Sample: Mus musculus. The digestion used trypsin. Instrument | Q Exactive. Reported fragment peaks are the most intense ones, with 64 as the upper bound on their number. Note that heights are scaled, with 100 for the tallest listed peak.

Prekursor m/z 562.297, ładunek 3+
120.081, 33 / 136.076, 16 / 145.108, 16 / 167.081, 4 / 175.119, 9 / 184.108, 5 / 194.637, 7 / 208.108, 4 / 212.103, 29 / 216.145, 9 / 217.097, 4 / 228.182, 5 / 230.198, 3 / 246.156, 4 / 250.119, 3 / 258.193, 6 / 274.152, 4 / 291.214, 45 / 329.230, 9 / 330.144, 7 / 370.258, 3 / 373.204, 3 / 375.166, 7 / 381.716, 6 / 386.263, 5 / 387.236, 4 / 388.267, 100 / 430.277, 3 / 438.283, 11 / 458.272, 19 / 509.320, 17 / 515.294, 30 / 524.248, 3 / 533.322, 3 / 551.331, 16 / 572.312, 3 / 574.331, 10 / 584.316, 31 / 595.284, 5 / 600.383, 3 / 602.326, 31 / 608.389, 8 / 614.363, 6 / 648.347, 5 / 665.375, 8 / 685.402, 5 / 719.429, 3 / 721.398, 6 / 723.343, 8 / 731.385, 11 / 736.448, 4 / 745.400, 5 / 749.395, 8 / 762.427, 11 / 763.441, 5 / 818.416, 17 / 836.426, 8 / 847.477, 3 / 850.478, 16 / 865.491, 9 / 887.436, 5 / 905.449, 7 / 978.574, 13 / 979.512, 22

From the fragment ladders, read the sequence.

The precursor at m/z 562.297, charge 3+, has a neutral mass of 1683.869 Da.

For the y series, read from the C-terminus and start from water plus a proton (19.018):
y1 291.214: +272.196 = K(+144.10)
y2 388.267: +97.053 = P
y3 551.331: +163.064 = Y
y4 665.375: +114.044 = N
y5 762.427: +97.052 = P
Whole peptide (MH+) minus the last y ion: 922.45 = a gap (residues unknown)

b ions, from the N-terminus, starting at a proton (1.007):
b1 216.145: +215.138 = A with the terminal +144.10
b2 329.230: +113.085 = L/I
b3 458.272: +129.042 = E
b4 515.294: +57.022 = G
b5 602.326: +87.032 = S
b6 749.395: +147.069 = F
b7 836.426: +87.031 = S

The complement of y 762.427 lies 87.03 from b 836.426: S

The peptide that matches is (+144.10)-ALEGSFSSPNYPK(+144.10), with a calculated mass of 1683.871 Da. The mass differences alone cannot distinguish L from I.

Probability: 0.99
Matched peaks:
y2 388.267
y1 291.214
immonium F 120.081
b5-H2O 584.316
b5 602.326
b4 515.294
internal-PN 212.103
b3 458.272
b7-H2O 818.416
y3 551.331
immonium Y 136.076
tag ion 145.108
y5 762.427
b6-H2O 731.385
a5 574.331
b2 329.230
b1 216.145
b6 749.395
y4 665.375
b7 836.426
internal-PNY 375.166
b8-H2O 905.449
y2^2 194.637
a6 721.398
y5^2 381.716
y4-NH3 648.347
internal-PN-CO 184.108
y5-NH3 745.400
y5-NH3^2 373.204
y3-H2O 533.322
a3 430.277
y2-H2O 370.258